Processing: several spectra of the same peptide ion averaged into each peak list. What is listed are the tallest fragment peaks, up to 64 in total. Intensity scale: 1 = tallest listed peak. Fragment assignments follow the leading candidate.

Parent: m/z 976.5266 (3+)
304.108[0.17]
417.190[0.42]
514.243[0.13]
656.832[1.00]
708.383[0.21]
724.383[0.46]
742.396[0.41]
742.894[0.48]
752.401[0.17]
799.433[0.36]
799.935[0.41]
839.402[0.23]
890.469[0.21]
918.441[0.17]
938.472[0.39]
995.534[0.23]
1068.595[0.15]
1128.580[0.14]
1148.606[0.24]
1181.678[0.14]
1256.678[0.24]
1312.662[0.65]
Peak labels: 304.108 is b3, 417.190 is b4, 514.243 is b5, 656.832 is y12++, 724.383 is b7, 839.402 is b8, 890.469 is y17++, 918.441 is y8, 938.472 is b9, 995.534 is y19++, 1128.580 is y10, 1148.606 is b11, 1312.662 is y12
Likeliest peptide: SSELPPLDVPLPGISIPSPLPDFVEPSK (fairly high, 90%)
Formula: C136H215N29O42
Intensity explained: 63%
Residues the ladder does not order: S1-E3, P6-L7, P10-L11, P12-I16, P17-S18, P19-L20, P21-K28

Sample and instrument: The analysed material came from Zea mays. Fragmentation by CID.